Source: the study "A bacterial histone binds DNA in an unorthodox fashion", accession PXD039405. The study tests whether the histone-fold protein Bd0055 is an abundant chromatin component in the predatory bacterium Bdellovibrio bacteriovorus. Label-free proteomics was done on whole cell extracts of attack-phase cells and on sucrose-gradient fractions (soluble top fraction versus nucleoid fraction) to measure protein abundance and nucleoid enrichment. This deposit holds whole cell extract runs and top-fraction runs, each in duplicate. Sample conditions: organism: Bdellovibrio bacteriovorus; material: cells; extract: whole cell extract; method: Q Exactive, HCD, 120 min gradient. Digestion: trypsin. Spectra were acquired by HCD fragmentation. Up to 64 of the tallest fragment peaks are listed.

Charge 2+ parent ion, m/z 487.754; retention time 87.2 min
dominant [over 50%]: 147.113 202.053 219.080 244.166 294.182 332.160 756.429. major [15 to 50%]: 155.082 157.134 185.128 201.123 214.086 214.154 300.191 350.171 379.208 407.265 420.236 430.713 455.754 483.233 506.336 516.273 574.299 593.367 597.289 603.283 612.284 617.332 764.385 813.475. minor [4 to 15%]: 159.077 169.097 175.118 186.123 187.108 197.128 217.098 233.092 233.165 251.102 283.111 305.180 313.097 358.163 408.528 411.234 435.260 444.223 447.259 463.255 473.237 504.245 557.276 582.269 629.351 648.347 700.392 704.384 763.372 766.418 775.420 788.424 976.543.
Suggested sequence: AM[Oxidation]YSVLFK (99%)
Monoisotopic mass: 973.4943 Da; Intensity explained: 48%; Bond coverage: 6 of 7; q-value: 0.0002; Observed mass: 973.493 Da; Stretches of unproven order: A1-M2
Fragment annotation:
| m/z | ion |
|---|---|
| 147.113 | y1 |
| 155.082 | b2-64 |
| 219.080 | b2 |
| 294.182 | y2 |
| 300.191 | internal-SVL |
| 332.160 | internal-YSV-18 |
| 350.171 | internal-YSV |
| 407.265 | y3 |
| 447.259 | internal-SVLF |
| 455.754 | prec-64^2 |
| 463.255 | internal-YSVL |
| 504.245 | b5-64 |
| 506.336 | y4 |
| 593.367 | y5 |
| 617.332 | b6-64 |
| 756.429 | y6 |